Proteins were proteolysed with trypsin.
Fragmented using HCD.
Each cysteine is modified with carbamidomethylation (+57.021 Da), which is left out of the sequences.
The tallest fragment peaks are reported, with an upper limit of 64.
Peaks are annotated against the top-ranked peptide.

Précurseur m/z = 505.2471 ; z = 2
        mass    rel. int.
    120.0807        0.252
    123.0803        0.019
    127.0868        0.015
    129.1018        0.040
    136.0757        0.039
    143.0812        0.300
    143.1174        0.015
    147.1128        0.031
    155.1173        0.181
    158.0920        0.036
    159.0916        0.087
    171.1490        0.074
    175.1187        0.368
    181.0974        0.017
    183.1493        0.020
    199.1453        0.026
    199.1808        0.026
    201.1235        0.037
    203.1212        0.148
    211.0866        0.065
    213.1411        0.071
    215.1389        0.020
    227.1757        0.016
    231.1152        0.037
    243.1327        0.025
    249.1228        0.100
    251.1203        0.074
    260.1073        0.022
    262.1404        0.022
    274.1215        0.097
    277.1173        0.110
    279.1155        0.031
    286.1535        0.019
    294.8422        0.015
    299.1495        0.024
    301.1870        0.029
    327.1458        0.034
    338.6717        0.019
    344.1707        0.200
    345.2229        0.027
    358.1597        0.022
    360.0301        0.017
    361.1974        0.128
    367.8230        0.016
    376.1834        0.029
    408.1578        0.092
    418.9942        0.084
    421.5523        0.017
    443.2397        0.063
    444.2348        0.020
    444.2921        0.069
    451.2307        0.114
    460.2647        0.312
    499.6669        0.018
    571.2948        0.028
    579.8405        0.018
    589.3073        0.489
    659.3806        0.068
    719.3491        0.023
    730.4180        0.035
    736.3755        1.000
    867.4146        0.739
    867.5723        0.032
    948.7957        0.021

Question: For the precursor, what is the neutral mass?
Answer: 1008.480 Da, found by subtracting 1.00728 from the m/z and multiplying the difference by 2.

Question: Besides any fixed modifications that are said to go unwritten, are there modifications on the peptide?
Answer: Yes. Mods: carbamylation on the N-terminus.

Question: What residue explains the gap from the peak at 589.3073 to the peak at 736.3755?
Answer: gap=147.0682; residue=phenylalanine (F); residue mass=147.0684

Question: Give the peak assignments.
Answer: y1 +R = 175.1187 | y2 +W = 361.1974 | y3 +V = 460.2647 | y4 +E = 589.3073 | y5 +F = 736.3755 | y6 +M = 867.4146 | b1 +(+43.01)-V = 143.0812 | b2 +M = 274.1215 | y1-NH3 = 158.0920 | y2-NH3 = 344.1707 | y3-NH3 = 443.2397 | y4-H2O = 571.2948 | y4-H2O^2 = 286.1535 | y5-NH3 = 719.3491 | FE-CO internal = 249.1228 | MF-CO internal = 251.1203 | FE internal = 277.1173 | MF internal = 279.1155 | FEV internal = 376.1834 | MFE internal = 408.1578 | imm(F) = 120.0807 | imm(W) = 159.0916

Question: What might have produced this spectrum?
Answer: (+43.01)-VMFEVWR
P(correct): 0.99

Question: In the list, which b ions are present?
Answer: b1 and b2.

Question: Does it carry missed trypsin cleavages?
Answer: No.

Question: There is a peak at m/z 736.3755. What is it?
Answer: Identity of m/z 736.3755: y5 - the last 5 residues (FEVWR), charge 1+.